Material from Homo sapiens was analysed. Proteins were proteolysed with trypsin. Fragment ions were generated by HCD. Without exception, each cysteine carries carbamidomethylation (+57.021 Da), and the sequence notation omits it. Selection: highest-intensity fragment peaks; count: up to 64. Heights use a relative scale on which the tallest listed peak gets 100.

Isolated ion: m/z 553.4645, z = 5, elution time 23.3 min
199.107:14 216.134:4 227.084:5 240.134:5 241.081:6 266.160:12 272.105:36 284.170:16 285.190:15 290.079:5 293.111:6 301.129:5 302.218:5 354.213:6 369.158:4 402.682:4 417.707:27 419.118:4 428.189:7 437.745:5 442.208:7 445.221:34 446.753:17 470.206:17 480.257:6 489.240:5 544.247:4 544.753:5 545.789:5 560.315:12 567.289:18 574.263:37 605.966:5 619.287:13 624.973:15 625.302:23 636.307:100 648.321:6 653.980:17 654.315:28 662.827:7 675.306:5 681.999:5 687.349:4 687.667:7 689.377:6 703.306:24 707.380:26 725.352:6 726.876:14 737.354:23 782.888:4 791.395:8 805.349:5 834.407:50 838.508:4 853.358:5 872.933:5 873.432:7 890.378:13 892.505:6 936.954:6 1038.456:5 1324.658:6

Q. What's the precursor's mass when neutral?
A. Multiplying (m/z − 1.00728) by 5 gives a neutral mass of 2762.286 Da.

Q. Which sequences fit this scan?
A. KGVCEETSGAYEKTDTDGKFLYHK
Conf.: very high, 99%

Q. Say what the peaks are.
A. 284.170 [y2+]; 560.315 [y4+]; 707.380 [y5+]; 892.505 [y7+]; 446.753 [y7++]; 1324.658 [y11+]; 662.827 [y11++]; 726.876 [y12++]; 791.395 [y13++]; 872.933 [y14++]; 605.966 [y15+++]; 936.954 [y16++]; 624.973 [y16+++]; 653.980 [y17+++]; 687.667 [y18+++]; 285.190 [b3+]; 445.221 [b4+]; 574.263 [b5+]; 703.306 [b6+]; 402.682 [b7++]; 266.160 [y2-H2O+]; 545.789 [y9-H2O++]; 654.315 [y11-NH3++]; 782.888 [y13-NH3++]; 428.189 [b4-NH3+]; 675.306 [a6+]; 419.118 [int. CEE]; 625.302 [y16+++ M+1]; 873.432 [y14++ M+1]

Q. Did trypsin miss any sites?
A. Missed sites: 3, after K1, K13 and K19.

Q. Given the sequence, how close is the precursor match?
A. The error is +0.1 ppm relative to the theoretical m/z of 553.4644.